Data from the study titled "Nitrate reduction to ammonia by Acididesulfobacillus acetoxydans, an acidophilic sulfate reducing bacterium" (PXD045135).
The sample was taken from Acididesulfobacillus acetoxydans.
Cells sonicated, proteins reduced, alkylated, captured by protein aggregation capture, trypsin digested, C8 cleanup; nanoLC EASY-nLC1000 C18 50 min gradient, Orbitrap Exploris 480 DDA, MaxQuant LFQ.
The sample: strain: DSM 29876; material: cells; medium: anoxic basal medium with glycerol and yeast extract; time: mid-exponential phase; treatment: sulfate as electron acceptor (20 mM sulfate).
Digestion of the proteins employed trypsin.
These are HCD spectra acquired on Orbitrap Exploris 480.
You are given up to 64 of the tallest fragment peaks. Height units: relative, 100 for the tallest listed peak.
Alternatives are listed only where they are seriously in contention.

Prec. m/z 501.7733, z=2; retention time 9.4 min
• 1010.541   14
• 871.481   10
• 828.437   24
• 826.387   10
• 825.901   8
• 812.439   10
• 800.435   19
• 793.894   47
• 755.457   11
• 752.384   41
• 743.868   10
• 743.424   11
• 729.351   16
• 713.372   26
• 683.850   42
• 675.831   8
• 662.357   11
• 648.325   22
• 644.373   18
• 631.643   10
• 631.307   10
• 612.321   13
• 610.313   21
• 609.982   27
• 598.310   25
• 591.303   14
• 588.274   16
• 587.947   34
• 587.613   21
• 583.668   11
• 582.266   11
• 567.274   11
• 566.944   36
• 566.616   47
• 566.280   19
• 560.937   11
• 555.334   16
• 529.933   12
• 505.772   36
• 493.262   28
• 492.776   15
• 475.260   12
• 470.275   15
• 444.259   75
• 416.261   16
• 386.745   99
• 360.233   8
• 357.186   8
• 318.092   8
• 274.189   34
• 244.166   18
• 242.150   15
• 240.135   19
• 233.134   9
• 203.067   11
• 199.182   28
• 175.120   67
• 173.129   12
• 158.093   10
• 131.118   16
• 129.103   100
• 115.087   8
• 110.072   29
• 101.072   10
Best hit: DDSLRAAVR, 99%
Modifications: none
Elemental formula: C40H71N15O15
Calculated mass: 1001.5254 Da
Cleavages seen: 6 of 8
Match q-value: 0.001
Protein match: Aldolase-type TIM barrel (DEACI_4111, A0A8S0W5L8)
Location: 228-236
Organism: Acididesulfobacillus acetoxydans
Measured neutral mass: 1001.532 Da
Peak labels:
175.120,y1+
274.189,y2+
416.261,y4+
386.745,y7++
444.259,y8++
318.092,b3+
729.351,b7+
828.437,b8+
158.093,y1-NH3+
555.334,y5-NH3+
755.457,y7-NH3+
203.067,a2+
800.435,a8+
492.776,p-H2O++
493.262,p-NH3++
242.150,int AAV
Likely interfering peptide: EKLQALKGQPTVTHDGRK (4+, m/z 502.28): y5+ 612.321, y6+ 713.372, y7+ 812.439, y9+ 1010.541